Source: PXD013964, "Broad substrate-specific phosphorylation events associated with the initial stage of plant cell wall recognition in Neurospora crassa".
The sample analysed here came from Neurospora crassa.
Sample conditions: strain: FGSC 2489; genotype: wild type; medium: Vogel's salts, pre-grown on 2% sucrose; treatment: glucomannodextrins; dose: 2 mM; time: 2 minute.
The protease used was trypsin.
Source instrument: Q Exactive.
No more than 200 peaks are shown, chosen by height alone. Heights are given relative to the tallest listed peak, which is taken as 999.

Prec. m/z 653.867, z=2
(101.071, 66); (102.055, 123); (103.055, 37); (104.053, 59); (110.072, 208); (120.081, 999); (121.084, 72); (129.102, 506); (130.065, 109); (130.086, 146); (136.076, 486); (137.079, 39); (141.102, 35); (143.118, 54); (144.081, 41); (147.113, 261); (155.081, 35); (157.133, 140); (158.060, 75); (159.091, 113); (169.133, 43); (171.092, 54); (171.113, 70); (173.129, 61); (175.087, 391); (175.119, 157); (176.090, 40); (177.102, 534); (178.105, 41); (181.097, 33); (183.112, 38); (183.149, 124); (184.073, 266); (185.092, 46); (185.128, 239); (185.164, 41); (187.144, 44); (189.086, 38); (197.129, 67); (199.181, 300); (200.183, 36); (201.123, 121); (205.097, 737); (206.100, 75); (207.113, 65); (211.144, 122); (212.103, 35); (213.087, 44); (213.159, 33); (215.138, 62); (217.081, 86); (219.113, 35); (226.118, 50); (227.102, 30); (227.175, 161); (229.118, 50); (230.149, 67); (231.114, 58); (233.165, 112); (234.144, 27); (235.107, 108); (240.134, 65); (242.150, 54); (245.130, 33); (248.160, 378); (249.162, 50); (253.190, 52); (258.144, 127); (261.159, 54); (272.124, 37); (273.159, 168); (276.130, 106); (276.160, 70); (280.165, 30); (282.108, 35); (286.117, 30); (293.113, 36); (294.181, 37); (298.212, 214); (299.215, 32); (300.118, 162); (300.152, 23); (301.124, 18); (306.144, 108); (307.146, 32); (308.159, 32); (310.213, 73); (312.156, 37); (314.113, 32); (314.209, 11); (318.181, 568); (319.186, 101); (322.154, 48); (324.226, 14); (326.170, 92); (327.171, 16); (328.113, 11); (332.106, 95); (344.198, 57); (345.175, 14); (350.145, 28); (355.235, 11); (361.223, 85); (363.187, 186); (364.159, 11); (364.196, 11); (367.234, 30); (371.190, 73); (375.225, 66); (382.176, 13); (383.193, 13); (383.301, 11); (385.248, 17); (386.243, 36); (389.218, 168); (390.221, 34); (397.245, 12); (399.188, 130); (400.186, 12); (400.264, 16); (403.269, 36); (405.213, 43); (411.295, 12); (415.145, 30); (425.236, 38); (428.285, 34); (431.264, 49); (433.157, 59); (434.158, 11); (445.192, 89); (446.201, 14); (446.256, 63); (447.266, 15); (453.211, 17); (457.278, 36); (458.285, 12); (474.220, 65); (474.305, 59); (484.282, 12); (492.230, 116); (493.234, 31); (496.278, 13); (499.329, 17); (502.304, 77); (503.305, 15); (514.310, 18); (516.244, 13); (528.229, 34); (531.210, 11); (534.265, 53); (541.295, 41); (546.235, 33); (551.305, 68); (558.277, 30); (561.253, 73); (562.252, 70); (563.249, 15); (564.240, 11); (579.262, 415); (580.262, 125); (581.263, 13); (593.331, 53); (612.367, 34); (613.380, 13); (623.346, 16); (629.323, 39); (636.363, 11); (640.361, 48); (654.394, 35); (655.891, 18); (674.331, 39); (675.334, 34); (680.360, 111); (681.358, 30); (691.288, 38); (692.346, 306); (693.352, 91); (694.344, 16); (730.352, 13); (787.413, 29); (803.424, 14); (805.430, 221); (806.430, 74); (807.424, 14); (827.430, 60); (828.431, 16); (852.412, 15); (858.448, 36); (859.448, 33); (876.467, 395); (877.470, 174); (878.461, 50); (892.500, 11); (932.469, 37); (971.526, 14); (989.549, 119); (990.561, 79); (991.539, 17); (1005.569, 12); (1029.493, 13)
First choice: GFLIAILSEDTK (confident)
Intensity explained: 56% | Cleavages seen: 10 of 11 | From protein: Protein farnesyltransferase/geranylgeranyltransferase type-1 subunit alpha (NCU03632, Q1K7Q2) | Neutral mass: 1305.719 Da | Residues whose order the peaks leave open: G1-F2
Interpreted peaks: 147.113 = y1; 248.160 = y2; 363.187 = y3; 492.230 = y4; 579.262 = y5; 692.346 = y6; 805.430 = y7; 876.467 = y8; 989.549 = y9; 205.097 = b2; 318.181 = b3; 431.264 = b4; 502.304 = b5; 129.102 = y1-H2O; 130.086 = y1-NH3; 230.149 = y2-H2O; 345.175 = y3-H2O; 474.220 = y4-H2O; 561.253 = y5-H2O; 674.331 = y6-H2O; 787.413 = y7-H2O; 177.102 = a2; 403.269 = a4; 474.305 = a5; 157.133 = IA-CO internal; 173.129 = LS-CO internal; 183.112 = LS-H2O internal; 185.128 = IA internal; 189.086 = SE-CO internal; 199.181 = LI-CO internal; 201.123 = LS internal; 217.081 = SE internal; 227.175 = LI internal; 233.165 = FL-CO internal; 261.159 = FL internal; 298.212 = LIA internal; 314.209 = ILS internal; 332.106 = SED internal; 411.295 = LIAI internal; 433.157 = SEDT internal; 445.192 = LSED internal; 102.055 = immonium E; 120.081 = immonium F; 121.084 = immonium F iso1; 178.105 = a2 iso1; 200.183 = LI-CO internal iso1; 206.100 = b2 iso1; 249.162 = y2 iso1; 299.215 = LIA internal iso1; 319.186 = b3 iso1; 434.158 = SEDT internal iso1; 493.234 = y4 iso1; 503.305 = b5 iso1; 580.262 = y5 iso1; 581.263 = y5 iso2; 675.334 = y6-H2O iso1; 693.352 = y6 iso1; 806.430 = y7 iso1; 877.470 = y8 iso1; 990.561 = y9 iso1